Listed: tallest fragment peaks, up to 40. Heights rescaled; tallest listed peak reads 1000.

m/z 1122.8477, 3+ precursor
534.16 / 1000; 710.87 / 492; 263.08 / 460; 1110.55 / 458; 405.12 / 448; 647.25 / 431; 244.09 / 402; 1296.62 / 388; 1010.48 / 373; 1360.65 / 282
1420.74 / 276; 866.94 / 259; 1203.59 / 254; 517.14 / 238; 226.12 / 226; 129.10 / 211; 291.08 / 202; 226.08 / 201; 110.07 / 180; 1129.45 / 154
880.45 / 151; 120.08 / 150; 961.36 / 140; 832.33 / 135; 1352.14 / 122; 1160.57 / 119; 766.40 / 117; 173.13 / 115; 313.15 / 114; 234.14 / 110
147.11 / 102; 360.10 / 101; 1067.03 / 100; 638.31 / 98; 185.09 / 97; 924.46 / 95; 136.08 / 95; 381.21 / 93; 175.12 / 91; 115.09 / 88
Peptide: C(pyrocam)FNEIQGESVSLGDDPSQPQTTINKEQFSK 0.75
Fragment annotation: 147.11 [y1] | 234.14 [y2] | 381.21 [y3] | 638.31 [y5] | 766.40 [y6] | 880.45 [y7] | 1420.74 [y12] | 710.87 [y12²⁺] | 866.94 [y15²⁺] | 924.46 [y16²⁺] | 1010.48 [y18²⁺] | 1067.03 [y19²⁺] | 1110.55 [y20²⁺] | 1203.59 [y22²⁺] | 1296.62 [y24²⁺] | 1360.65 [y25²⁺] | 291.08 [b2] | 405.12 [b3] | 534.16 [b4] | 647.25 [b5] | 832.33 [b7] | 961.36 [b8] | 129.10 [y1-H2O] | 1352.14 [y25-NH3²⁺] | 517.14 [b4-NH3] | 1129.45 [b10-H2O] | 263.08 [a2] | 185.09 [int. PS] | 226.08 [int. NE-H2O] | 226.12 [int. QP] | 244.09 [int. NE] | 313.15 [int. PSQ] | 120.08 [immonium F]

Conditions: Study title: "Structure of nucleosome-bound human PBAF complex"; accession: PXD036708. Derived from Homo sapiens. Structural study of the recombinant 13-subunit human PBAF chromatin remodeling complex bound to an in vitro acetylated nucleosome in the ADP-BeF3 state. Cross-linking mass spectrometry of the PBAF-nucleosome complex supported cryo-EM model building; the three runs are repeat injections of one cross-linked sample. Sample conditions: strain: Expi293F; material: purified recombinant PBAF complex bound to acetylated nucleosome; treatment: DSS cross-linking with ADP-BeF3. Protein digestion was performed with trypsin. The instrument in this experiment was Q Exactive; ions were fragmented by HCD.